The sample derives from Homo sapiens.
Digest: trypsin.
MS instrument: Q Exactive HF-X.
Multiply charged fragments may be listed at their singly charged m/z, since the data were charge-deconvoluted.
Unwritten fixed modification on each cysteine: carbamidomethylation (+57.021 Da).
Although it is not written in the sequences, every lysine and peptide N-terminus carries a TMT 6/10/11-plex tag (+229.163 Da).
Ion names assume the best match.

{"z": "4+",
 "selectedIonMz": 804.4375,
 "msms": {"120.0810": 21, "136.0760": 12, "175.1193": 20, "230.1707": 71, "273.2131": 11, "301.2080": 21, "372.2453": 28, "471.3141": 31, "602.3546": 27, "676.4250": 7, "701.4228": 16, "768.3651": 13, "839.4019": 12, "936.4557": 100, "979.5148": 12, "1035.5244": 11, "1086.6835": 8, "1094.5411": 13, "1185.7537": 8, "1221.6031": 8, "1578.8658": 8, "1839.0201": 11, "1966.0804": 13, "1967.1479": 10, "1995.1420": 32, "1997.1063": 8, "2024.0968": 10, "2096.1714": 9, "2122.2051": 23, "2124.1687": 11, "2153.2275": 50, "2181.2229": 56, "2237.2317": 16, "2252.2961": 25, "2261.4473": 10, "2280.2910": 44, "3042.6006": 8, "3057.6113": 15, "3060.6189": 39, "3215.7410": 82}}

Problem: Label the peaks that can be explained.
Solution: y1 +R = 175.12, y8 = 768.37, y9 +A = 839.40, y10 +P = 936.46, y11 +V = 1035.52, y12 +W = 1221.60, y13 +K = 1578.87, b1 +A = 301.21, b2 +A = 372.25, b3 +V = 471.31, b4 +M = 602.35, b5 +V = 701.42, b7 +YD = 979.51, b8 +D = 1094.54, a1 = 273.21, immonium F = 120.08, immonium Y = 136.08, tag ion = 230.17

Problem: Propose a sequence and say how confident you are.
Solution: AAVMVYDDANKKWVPAGGSTGFSR
Chance of being right: 99%
Other possibilities: none in contention